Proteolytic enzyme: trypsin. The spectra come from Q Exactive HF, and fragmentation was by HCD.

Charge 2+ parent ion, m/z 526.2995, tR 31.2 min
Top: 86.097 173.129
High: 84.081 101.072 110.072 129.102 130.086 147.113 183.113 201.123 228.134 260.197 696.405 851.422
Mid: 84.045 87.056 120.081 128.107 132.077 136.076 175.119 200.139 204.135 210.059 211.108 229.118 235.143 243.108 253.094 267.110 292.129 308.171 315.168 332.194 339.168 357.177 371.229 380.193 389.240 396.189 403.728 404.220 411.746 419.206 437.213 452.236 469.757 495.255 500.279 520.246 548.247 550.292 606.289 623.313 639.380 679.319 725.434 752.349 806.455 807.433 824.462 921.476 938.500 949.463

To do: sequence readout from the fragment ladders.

Charge 2+ and m/z 526.2995 put the neutral mass of the precursor at 1050.584 Da.

y-ion series, C-terminus onward, starting at 19.018 (water plus a proton):
y1 147.113: +128.095 = K
y2 260.197: +113.084 = L/I
y3 389.240: +129.043 = E
y5 639.380: +250.140 = tentatively H + L/I, order unknown
y6 696.405: +57.025 = G
y7 824.462: +128.057 = Q
y8 938.500: +114.038 = N
What remains between the final y ion and the whole peptide (MH+)? 113.09 = L/I

What the steps support is LNQG[250.140 Da]ELK; they leave the rest open. Each L may be isoleucine.

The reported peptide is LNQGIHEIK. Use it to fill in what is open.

250.140 Da is IH, whose residues add up to 250.143.
Whole peptide: calculated 1050.582 Da, measured 1050.584.

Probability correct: 99%
Peak assignments: imm. E-H2O (84.05), imm. K-NH3 (84.08), imm. L/I (86.10), imm. N (87.06), imm. Q (101.07), imm. H (110.07), y1-H2O (129.10), y1-NH3 (130.09), y1 (147.11), a2 (200.14), b2-NH3 (211.11), b2 (228.13), int. NQ (243.11), y2 (260.20), int. HE (267.11), int. GIH (308.17), b3-NH3 (339.17), y3-H2O (371.23), int. IHE (380.19), y3 (389.24), b4-NH3 (396.19), y7-H2O++ (403.73), y7-NH3++ (404.22), int. GIHE (437.21), y8++ (469.76), y5 (639.38), y6 (696.41), y7-H2O (806.46), y7-NH3 (807.43), y7 (824.46), y8-NH3 (921.48), y8 (938.50)
Likely co-fragmented peptide: TVVEQYQGK/2 at m/z 526.28, with b2 (201.12), y2 (204.14), y3 (332.19), y4 (495.26), y5 (623.31), y7 (851.42)